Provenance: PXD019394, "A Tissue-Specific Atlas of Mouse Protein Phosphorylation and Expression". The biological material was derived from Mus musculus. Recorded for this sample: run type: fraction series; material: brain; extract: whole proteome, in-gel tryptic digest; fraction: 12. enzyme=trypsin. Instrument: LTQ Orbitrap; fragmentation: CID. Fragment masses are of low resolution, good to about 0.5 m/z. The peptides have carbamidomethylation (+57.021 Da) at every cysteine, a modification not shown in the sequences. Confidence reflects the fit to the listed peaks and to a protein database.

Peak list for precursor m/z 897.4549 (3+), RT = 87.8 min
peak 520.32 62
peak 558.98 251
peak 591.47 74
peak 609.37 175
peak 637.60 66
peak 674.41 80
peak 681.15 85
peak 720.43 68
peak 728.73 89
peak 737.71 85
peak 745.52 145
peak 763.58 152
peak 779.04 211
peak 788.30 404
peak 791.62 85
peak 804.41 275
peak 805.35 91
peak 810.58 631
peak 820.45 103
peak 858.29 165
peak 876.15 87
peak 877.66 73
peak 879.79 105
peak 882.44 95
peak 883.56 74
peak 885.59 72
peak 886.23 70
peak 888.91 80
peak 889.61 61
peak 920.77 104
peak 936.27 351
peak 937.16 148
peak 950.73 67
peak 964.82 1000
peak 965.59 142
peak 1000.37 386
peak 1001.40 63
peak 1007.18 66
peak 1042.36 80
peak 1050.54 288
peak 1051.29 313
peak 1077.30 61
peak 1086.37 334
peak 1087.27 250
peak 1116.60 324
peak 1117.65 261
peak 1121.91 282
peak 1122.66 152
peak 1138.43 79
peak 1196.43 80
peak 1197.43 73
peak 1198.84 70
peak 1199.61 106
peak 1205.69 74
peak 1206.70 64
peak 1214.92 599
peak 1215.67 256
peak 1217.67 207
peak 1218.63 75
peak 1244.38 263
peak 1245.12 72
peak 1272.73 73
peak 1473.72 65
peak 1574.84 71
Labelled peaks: no ion series assigned
Interpretation: not identified
Precursor neutral mass: 2689.343 Da